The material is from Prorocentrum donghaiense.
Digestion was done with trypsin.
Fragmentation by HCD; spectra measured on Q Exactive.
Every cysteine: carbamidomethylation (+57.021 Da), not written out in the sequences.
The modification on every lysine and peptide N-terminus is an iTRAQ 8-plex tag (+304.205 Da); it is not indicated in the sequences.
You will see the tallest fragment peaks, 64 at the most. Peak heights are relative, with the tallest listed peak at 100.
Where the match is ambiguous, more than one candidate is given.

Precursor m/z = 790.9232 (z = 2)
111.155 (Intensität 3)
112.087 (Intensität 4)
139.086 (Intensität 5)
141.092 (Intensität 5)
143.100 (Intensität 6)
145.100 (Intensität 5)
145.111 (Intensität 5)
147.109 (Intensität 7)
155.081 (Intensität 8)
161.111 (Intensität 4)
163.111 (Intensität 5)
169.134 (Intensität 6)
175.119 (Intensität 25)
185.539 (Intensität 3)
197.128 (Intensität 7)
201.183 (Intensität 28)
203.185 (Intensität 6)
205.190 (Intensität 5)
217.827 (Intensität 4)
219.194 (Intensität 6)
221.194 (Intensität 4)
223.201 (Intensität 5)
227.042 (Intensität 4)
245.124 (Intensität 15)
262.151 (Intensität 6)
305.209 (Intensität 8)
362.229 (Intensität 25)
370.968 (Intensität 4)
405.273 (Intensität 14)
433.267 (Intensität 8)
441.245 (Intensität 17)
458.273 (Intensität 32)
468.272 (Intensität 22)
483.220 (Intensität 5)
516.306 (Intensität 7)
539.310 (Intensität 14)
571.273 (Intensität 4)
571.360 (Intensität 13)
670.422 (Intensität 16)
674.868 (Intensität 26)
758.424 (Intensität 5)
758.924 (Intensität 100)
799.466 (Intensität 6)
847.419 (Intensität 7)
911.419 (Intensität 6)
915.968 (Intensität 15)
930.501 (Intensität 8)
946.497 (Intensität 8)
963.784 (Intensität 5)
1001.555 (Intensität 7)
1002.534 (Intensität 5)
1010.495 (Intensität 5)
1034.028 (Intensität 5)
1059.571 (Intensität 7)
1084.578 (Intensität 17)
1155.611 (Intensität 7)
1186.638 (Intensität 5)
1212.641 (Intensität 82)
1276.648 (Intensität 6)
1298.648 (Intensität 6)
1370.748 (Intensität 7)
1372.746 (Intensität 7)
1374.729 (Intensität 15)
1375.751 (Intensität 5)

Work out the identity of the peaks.
precursor-CH4SO++ 758.924, y4 458.273, b1 362.229, y1 175.119, y10-CH4SO 1084.578, y4-NH3 441.245, y6 670.422, y2-NH3 245.124, a2 405.273, y5 571.360, b7-CH4SO 946.497, b2 433.267, y8 930.501, b3-CH4SO 516.306, y9 1001.555, y11-CH4SO 1155.611, y2 262.151, y7 799.466, b6 911.419, b7 1010.495, immonium R-NH3 112.087

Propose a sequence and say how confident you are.
GAM(+15.99)AMEVIPVSR - 90%; else GAMAM(+15.99)EVIPVSR - 5%

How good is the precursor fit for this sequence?
Expected m/z 790.9257; deviation -3.2 ppm.